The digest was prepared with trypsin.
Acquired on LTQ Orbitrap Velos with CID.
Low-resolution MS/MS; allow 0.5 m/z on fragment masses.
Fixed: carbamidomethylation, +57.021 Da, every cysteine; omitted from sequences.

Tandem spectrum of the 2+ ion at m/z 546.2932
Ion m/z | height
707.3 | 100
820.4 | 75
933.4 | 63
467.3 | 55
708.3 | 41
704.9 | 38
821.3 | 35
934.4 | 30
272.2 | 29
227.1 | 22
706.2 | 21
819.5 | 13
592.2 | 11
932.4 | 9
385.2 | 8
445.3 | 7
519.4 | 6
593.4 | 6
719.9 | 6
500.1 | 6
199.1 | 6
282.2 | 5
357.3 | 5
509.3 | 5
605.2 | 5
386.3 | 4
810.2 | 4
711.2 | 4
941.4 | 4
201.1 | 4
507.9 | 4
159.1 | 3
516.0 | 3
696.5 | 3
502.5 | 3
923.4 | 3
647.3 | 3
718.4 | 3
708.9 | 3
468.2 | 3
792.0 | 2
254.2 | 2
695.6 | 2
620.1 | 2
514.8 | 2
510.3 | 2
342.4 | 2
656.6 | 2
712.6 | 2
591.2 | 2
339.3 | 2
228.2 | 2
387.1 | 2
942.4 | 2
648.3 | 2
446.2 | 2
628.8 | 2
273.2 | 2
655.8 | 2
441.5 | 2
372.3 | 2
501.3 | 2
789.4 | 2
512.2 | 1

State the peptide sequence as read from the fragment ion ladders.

With a charge of 2+, the precursor at m/z 546.2932 amounts to 1090.572 Da as a neutral molecule.

y-ion series, C-terminus onward, starting at 19.018 (water plus a proton):
y(n) 282.2: +263.2 = a gap, left open
y(n) 445.3: +163.1 = Y
y(n) 592.2: +146.9 = F
y(n) 707.3: +115.1 = D
y(n) 820.4: +113.1 = L/I
y(n) 933.4: +113.0 = L/I
From the end of the y ladder to the whole peptide (MH+): 158.2 = a gap, perhaps A + S, or G + T

b ladder, read from the N-terminal end, beginning with a proton (1.007):
b2 159.1: +158.1 = a gap, perhaps A + S, or G + T
b3 272.2: +113.1 = L/I
b4 385.2: +113.0 = L/I
b5 500.1: +114.9 = D
b6 647.3: +147.2 = F
b8 941.4: +294.1 = a gap, perhaps F + F, or F + M(+15.99), or M + Y, or M(+15.99) + M(+15.99)
The gap from the last b ion to the whole peptide (MH+, less water) is 132.2, which corresponds to a gap, left open

Across the two ladders, b 941.4 to the complement of y 282.2: 131.0 = M

These singly charged ions give only part of the sequence: <158.1>LLDFYM<132.2>. L stands for leucine or isoleucine, which have the same mass.

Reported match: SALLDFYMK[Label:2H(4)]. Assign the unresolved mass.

158.1 = SA (calculated 158.069)
132.2 = K[Label:2H(4)] (calculated 132.120)
Its calculated mass is 1090.567 Da, and the precursor gives 1090.572.

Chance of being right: 99%
Marked peaks:
707.3: y5
820.4: y6
933.4: y7
467.3: y7^2
708.3: y5 13C
821.3: y6 13C
934.4: y7 13C
272.2: b3
592.2: y4
385.2: b4
445.3: y3
500.1: b5
282.2: y2
941.4: b8
159.1: b2
923.4: b8-H2O
647.3: b6
254.2: b3-H2O
942.4: b8 13C
446.2: y3 13C
501.3: b5 13C